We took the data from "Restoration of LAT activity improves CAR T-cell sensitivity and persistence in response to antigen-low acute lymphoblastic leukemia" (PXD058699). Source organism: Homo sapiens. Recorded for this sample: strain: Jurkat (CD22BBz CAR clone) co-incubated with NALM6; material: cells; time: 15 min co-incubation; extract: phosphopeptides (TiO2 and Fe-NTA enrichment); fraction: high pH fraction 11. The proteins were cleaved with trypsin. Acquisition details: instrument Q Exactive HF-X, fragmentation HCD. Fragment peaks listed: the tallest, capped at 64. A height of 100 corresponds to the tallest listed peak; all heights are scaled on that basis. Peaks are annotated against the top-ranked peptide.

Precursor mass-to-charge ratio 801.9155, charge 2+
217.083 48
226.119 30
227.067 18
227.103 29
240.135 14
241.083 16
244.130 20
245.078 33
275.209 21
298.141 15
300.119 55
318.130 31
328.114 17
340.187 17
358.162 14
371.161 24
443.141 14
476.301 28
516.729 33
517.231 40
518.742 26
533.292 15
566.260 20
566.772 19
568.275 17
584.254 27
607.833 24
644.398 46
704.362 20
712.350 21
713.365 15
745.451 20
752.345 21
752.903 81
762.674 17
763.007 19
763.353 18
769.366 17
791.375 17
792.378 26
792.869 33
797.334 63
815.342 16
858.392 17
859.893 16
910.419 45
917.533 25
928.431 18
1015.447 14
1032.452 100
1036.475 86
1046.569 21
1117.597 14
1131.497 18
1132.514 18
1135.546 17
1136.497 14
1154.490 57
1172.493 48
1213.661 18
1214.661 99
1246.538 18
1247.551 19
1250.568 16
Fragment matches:
y4	476.301
y6 +PA	644.398
y7 +T	745.451
y9 +TA	917.533
y10 +E	1046.569
y11 +A	1117.597
y12 +P	1214.661
y12^2	607.833
b2 +SE	217.083
b3 +T	318.130
b9	858.392
b3-18	300.119
b4-18	371.161
APA internal	240.135
PAE internal	298.141
Candidates:
  SETAPAETATPAPVEK[Label:2H(4)] (0.99)
Mods: a SILAC label on K16; Monoisotopic mass: 1601.8086 Da; Cleavages seen: 9 of 15; Order not shown by the fragments: S1-E2, T8-A9, P11-A12, P13-K16